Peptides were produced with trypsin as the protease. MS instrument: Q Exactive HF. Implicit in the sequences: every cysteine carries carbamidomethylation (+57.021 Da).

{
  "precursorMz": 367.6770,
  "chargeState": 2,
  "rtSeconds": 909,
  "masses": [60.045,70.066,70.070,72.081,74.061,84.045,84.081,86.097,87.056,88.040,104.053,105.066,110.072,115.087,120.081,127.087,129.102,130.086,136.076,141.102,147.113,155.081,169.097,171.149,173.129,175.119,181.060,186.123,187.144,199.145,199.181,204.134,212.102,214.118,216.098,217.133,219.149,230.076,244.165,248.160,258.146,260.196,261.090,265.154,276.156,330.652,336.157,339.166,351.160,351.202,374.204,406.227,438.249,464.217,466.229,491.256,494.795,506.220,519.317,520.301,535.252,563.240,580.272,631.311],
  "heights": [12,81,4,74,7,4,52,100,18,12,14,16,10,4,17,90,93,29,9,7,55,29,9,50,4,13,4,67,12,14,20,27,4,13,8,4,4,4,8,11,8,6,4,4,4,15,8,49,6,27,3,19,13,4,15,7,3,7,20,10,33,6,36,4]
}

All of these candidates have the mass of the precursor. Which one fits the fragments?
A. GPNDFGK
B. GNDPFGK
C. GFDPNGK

Choice A (GPNDFGK).

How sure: confident
Peak identities: y1 = 147.113 | y2 = 204.134 | y3 = 351.202 | y4 = 466.229 | y5 = 580.272 | y6++ = 339.166 | b2 = 155.081 | y1-H2O = 129.102 | y1-NH3 = 130.086 | y2-H2O = 186.123 | y5-NH3 = 563.240 | y6-NH3++ = 330.652 | a2 = 127.087 | imm P = 70.066 | imm K-NH3 = 84.081 | imm N = 87.056 | imm D = 88.040 | imm F = 120.081